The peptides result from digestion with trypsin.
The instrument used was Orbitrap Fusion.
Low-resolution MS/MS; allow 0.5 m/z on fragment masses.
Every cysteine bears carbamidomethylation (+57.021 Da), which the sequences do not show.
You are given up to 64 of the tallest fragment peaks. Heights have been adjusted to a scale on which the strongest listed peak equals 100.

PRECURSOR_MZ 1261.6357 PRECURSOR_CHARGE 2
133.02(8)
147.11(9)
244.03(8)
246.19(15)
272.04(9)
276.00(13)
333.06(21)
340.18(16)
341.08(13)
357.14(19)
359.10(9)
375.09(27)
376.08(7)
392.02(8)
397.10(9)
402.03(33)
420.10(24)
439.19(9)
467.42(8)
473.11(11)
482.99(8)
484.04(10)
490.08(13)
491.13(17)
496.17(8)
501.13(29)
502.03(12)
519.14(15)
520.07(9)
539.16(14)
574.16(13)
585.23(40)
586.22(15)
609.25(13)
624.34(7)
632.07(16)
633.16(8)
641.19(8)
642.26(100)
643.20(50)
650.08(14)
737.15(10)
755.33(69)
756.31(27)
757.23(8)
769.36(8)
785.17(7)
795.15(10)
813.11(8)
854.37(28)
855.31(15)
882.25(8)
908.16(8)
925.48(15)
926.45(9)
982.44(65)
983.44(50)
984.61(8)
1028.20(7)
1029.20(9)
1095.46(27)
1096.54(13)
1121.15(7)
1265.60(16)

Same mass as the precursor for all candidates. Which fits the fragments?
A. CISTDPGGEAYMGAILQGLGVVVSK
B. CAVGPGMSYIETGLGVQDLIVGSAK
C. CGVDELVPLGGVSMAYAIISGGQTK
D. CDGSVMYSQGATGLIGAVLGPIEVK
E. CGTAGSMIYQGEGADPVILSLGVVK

D
The b and y ion matches total 3 for A, 6 for B, 5 for C, 19 for D and 3 for E.

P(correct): 99%
Marked peaks:
- 133.02: a1
- 147.11: y1
- 246.19: y2
- 276.00: b2
- 333.06: b3
- 357.14: y3-H2O
- 375.09: y3
- 376.08: y3 isotope
- 392.02: a4
- 402.03: b4-H2O
- 420.10: b4
- 491.13: a5
- 501.13: b5-H2O
- 502.03: b5-H2O isotope
- 519.14: b5
- 585.23: y5
- 586.22: y5 isotope
- 632.07: b6-H2O
- 633.16: b6-H2O isotope
- 642.26: y6
- 643.20: y6 isotope
- 650.08: b6
- 755.33: y7
- 756.31: y7 isotope
- 785.17: a7
- 795.15: b7-H2O
- 813.11: b7
- 854.37: y8
- 855.31: y8 isotope
- 882.25: b8-H2O
- 925.48: y9
- 926.45: y9 isotope
- 982.44: y10
- 983.44: y10 isotope
- 1028.20: b9
- 1095.46: y11 or y22^2
- 1265.60: y13